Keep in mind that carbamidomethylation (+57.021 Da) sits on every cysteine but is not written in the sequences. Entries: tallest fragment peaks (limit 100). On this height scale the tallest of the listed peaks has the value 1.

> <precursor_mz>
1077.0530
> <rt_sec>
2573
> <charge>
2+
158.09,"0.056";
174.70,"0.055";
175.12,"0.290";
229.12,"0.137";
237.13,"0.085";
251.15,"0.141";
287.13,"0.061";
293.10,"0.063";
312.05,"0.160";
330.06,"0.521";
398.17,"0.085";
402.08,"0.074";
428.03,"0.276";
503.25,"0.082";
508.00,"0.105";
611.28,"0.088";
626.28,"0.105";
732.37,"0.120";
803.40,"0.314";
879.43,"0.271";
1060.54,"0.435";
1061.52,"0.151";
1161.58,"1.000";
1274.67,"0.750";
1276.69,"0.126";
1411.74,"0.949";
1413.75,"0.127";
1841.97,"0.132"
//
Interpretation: VETNAGAVHLTGTVASAAQAER, probable, 90%
Chemical formula: C89H149N29O33; Precursor mass error: +1.9 ppm; Share of listed intensity explained: 70%; Bonds covered: 8 of 21; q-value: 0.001; Order not shown by the fragments: V1-E2, T3-V8, G12-V14, S16-E21
Annotation:
y1-NH3	158.09
y1	175.12
b2	229.12
internal-VH	237.13
internal-HL	251.15
y2-NH3	287.13
b7-NH3	626.28
y7	732.37
y8	803.40
b9	879.43
y11	1060.54
y12	1161.58
y13	1274.67
y14	1411.74

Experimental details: Species: Klebsiella pneumoniae. Recorded for this sample: extract: phosphopeptide enrichment. Cleavage enzyme: trypsin. These spectra were measured on TripleTOF 5600.